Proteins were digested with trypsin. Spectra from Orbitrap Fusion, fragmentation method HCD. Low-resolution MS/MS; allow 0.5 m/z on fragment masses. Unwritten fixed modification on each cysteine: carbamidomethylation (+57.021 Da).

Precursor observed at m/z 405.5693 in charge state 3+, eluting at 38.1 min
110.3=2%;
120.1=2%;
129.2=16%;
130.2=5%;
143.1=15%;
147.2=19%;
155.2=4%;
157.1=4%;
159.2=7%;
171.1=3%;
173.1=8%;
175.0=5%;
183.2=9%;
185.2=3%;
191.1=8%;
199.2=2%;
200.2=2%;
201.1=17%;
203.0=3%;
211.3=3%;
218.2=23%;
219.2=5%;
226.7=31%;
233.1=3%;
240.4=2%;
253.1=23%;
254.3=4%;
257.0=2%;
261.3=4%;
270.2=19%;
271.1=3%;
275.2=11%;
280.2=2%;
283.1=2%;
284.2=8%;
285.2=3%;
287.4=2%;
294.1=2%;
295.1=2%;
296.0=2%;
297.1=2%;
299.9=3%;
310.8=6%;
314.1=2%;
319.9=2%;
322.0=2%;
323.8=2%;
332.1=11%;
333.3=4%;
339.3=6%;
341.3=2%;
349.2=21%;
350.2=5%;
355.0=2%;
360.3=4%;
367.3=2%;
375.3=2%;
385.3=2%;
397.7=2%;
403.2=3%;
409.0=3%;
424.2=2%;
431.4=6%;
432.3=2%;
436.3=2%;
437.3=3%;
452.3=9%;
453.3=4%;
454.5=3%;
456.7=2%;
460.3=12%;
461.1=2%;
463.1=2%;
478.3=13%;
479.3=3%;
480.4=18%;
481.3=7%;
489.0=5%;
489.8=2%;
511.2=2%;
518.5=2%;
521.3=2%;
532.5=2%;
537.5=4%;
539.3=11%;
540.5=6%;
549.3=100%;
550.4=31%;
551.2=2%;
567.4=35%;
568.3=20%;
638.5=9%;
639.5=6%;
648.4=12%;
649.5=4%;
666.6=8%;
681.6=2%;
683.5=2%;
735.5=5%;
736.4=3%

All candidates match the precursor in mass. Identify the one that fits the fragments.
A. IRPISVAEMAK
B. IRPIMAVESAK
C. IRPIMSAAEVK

IRPISVAEMAK, candidate A. How many b and y ions match? 18 for A, 9 for B and 10 for C.

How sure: 0.99
Fragment matches:
y1-18	129.2
y1	147.2
y2-17	201.1
y2	218.2
b2-17	253.1
b2	270.2
y5^2 or b5-18^2	275.2
b5^2	284.2
y3-17	332.1
a3	339.3
y3	349.2
y3 isotope	350.2
b3	367.3
y4-18	460.3
y4-18 isotope	461.1
y4	478.3
y4 isotope	479.3
b4	480.4
b4 isotope	481.3
y5	549.3
y5 isotope	550.4
b5	567.4
y6	648.4
y6 isotope	649.5
b6	666.6